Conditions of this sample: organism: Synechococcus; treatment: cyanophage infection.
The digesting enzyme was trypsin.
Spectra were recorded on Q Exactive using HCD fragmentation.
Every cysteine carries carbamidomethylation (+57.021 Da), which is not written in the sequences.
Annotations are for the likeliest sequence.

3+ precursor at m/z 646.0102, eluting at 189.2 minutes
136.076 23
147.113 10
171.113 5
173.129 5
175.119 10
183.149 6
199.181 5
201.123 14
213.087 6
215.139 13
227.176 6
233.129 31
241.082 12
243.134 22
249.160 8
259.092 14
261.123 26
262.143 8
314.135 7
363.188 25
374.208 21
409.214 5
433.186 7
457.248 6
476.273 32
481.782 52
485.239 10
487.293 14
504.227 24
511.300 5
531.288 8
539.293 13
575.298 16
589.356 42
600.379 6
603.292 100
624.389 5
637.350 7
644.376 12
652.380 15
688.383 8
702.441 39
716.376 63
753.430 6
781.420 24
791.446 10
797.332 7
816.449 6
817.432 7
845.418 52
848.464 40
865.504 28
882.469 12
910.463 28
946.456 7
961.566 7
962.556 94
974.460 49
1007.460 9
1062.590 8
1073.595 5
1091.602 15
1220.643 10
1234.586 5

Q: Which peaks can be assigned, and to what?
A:
* 603.29 = b_5
* 962.56 = y_8
* 716.38 = b_6
* 845.42 = b_7
* 481.78 = y_8++
* 974.46 = b_8
* 589.36 = y_5
* 702.44 = y_6
* 476.27 = y_4
* 233.13 = int PY-CO
* 910.46 = b_8-CH4SO
* 865.50 = y_7
* 261.12 = int PY
* 363.19 = y_3
* 781.42 = b_7-CH4SO
* 504.23 = b_4
* 136.08 = immonium Y
* 243.13 = int LE
* 374.21 = int PYI
* 575.30 = a_5
* 1091.60 = y_9
* 652.38 = b_6-CH4SO
* 487.29 = int PYIL
* 259.09 = int EE
* 539.29 = b_5-CH4SO
* 215.14 = int LT
* 241.08 = int EE-H2O
* 1220.64 = y_10
* 147.11 = y_1
* 262.14 = y_2
* 688.38 = a_6
* 433.19 = b_3
* 227.18 = int IL
* 600.38 = int PYILL
* 1073.60 = y_9-H2O
* 199.18 = int IL-CO
* 171.11 = int AV
* 1234.59 = b_10

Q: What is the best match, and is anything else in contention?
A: RM(+15.99)EAVLEEPYILLTDK
Estimated confidence: 0.99

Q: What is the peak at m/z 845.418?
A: Assignment for m/z 845.418: b_7, i.e. the first 7 residues (RMEAVLE), charge 1+.

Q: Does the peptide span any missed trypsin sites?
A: 1 missed: after R1.

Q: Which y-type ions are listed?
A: y1, y2, y3, y4, y5, y6, y7, y8, y9 and y10.

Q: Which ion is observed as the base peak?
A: That's b_5 at m/z 603.292, in other words the first 5 residues (RMEAV), charge 1+.